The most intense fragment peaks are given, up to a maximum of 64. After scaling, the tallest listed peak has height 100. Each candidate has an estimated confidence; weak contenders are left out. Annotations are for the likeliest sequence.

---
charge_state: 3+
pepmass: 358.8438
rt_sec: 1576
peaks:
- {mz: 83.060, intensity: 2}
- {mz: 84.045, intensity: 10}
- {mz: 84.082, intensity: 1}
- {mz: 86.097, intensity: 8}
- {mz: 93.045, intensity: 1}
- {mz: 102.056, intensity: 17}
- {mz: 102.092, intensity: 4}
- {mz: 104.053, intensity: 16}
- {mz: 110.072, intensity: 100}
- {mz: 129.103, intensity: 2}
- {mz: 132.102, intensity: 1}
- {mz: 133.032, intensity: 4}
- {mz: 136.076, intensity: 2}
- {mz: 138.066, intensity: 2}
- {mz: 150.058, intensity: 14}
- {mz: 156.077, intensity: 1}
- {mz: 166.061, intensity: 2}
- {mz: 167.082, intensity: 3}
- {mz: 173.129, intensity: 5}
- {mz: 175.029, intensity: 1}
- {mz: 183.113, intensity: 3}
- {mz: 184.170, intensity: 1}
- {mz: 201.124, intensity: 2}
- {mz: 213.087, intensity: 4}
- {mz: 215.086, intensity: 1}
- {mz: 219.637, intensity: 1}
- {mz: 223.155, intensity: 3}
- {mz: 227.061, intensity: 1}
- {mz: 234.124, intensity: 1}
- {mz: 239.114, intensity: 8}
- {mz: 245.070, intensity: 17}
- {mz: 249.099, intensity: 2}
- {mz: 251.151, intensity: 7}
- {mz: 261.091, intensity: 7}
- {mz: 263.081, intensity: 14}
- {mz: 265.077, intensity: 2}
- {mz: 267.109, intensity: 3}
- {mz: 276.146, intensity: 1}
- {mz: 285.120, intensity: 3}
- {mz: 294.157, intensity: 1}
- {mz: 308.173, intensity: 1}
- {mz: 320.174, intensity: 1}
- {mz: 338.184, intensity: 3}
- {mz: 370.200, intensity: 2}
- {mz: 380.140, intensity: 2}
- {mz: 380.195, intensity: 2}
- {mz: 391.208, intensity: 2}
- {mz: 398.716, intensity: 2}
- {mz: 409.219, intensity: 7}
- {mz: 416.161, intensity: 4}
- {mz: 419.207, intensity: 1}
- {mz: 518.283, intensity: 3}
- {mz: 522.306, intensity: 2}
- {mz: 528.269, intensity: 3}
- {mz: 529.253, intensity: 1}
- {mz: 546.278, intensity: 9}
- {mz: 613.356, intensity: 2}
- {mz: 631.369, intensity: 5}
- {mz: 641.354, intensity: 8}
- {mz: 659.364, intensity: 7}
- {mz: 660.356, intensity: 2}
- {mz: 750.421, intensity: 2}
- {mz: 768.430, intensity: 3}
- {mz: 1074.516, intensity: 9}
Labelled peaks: imm. E-H2O = 84.045 | imm. L/I = 86.097 | imm. E = 102.056 | imm. M = 104.053 | imm. H = 110.072 | y1 = 150.058 | internal TV-CO = 173.129 | internal TV-H2O = 183.113 | internal TV = 201.124 | internal HI-CO = 223.155 | b2 = 239.114 | internal HE-H2O = 249.099 | internal HI = 251.151 | y2-H2O = 261.091 | internal HE = 267.109 | internal VAH = 308.173 | b3-H2O = 320.174 | b3 = 338.184 | internal IHE = 380.195 | b4-H2O = 391.208 | b7²⁺ = 398.716 | b4 = 409.219 | y3 = 416.161 | a5 = 518.283 | b5-H2O = 528.269 | y4 = 529.253 | b5 = 546.278 | a6 = 631.369 | b6-H2O = 641.354 | b6 = 659.364 | parent = 1074.516
Peptide call: HTVAHIHEM (prob. 99%)
Modifications: none; Elemental formula: C46H71N15O13S; Monoisotopic mass: 1073.5076 Da; Explained intensity: 75%; Backbone bonds with an ion: 7 of 8; Precursor neutral mass: 1073.510 Da; Stretches of unproven order: H1-T2

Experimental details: Sample: Homo sapiens. The peptides under study were measured in the absence of a protease digestion step. Measured on orbitrap.